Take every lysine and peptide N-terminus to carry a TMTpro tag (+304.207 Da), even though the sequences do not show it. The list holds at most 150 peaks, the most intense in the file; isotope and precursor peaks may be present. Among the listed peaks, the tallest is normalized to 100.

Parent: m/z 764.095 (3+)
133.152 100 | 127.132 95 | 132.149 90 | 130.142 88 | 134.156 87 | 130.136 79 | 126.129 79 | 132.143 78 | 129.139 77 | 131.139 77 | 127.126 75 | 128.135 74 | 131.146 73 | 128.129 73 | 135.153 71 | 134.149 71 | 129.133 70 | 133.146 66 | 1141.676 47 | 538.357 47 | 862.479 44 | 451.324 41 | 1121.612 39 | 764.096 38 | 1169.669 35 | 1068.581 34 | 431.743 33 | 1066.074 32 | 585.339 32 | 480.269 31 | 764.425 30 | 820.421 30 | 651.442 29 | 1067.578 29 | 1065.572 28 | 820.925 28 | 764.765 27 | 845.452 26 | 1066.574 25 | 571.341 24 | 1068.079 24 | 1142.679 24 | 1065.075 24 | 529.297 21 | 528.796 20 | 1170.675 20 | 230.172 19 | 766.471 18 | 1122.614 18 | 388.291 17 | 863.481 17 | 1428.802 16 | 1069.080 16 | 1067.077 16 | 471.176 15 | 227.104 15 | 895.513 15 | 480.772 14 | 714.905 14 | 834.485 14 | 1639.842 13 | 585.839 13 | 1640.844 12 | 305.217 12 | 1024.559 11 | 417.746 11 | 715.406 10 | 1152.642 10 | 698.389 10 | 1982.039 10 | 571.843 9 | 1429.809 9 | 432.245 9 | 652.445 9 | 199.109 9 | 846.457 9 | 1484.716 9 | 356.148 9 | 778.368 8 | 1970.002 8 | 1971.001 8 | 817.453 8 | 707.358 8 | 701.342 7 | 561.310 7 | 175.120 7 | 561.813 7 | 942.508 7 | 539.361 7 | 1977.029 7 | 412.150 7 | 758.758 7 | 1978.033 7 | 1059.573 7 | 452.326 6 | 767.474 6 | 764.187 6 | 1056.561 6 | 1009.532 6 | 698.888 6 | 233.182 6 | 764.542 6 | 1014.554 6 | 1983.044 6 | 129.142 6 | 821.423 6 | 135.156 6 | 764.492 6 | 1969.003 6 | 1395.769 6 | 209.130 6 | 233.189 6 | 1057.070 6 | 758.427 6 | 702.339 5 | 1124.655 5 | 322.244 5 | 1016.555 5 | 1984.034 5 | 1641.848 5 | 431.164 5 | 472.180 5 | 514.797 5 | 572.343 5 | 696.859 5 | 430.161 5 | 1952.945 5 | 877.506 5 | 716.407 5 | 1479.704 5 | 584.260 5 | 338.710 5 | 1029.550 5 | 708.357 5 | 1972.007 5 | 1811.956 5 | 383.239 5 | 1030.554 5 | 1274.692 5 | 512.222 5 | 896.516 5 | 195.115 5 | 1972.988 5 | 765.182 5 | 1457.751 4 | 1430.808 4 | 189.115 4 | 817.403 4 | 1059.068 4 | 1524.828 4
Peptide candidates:
1. QSRGEPPLPEEDLSK (99%)
Molecular formula: C87[13C]14H166N22[15N]4O33 | Calculated monoisotopic mass: 2289.2462 Da | Share of listed intensity explained: 80% | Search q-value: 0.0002 | Organism: Mus musculus | Measured neutral mass: 2289.263 Da | Order not fixed by the main ion series: Q1-R3, G4-E5
Labelled peaks:
- y(1), 451.324
- y(2), 538.357
- y(3), 651.442
- y(4), 766.471
- y(5), 895.513
- y(6), 1024.559
- y(7), 1121.612
- y(7)^2, 561.310
- y(10), 1428.802
- y(10)^2, 714.905
- b(3)^2, 338.710
- b(5), 862.479
- b(5)^2, 431.743
- b(6)^2, 480.269
- b(7)^2, 528.796
- b(8), 1169.669
- b(8)^2, 585.339
- b(10), 1395.769
- b(10)^2, 698.389
- b(12), 1639.842
- b(12)^2, 820.421
- y(5)-18, 877.506
- b(5)-17, 845.452
- b(6)-17, 942.508
- b(8)-17, 1152.642
- a(5), 834.485
- a(8), 1141.676
- parent-17^3, 758.427
- parent^3, 764.096
- int. PP, 195.115
- int. EP-28, 199.109
- int. EP, 227.104
- int. PEE, 356.148
- int. PEED, 471.176
- int. PEEDL, 584.260
- cleaved tag, 305.217
- reporter, 126.129
- reporter, 127.126
- reporter, 127.132
- reporter, 128.129
- reporter, 128.135
- reporter, 129.133
- reporter, 129.139
- reporter, 129.142
- reporter, 130.136
- reporter, 130.142
- reporter, 131.139
- reporter, 131.146
- reporter, 132.143
- reporter, 132.149
- reporter, 133.146
- reporter, 133.152
- reporter, 134.149
- reporter, 134.156
- reporter, 135.153
- reporter, 135.156
- b(5)^2 M+1, 432.245
- y(1) M+1, 452.326
- int. PEED M+1, 472.180
- b(6)^2 M+1, 480.772
- b(7)^2 M+1, 529.297
- y(2) M+1, 539.361
- y(7)^2 M+1, 561.813
- b(8)^2 M+1, 585.839
- y(3) M+1, 652.445
- b(10)^2 M+1, 698.888
- y(10)^2 M+1, 715.406
- parent-17^3 M+1, 758.758
- parent^3 M+1, 764.425
- parent^3 M+2, 764.765
- y(4) M+1, 767.474
- b(12)^2 M+1, 820.925
- b(12)^2 M+2, 821.423
- b(5)-17 M+1, 846.457
- b(5) M+1, 863.481
- y(5) M+1, 896.516
- y(7) M+1, 1122.614
- a(8) M+1, 1142.679
- b(8) M+1, 1170.675
- y(10) M+1, 1429.809
- y(10) M+2, 1430.808
- b(12) M+1, 1640.844
- b(12) M+2, 1641.848

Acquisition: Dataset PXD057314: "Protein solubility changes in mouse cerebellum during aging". Sample species: Mus musculus. The sample: run type: fraction series; material: cerebellum; fraction: 42. Protein digestion was performed with trypsin. Acquisition: HCD on Orbitrap Exploris 480.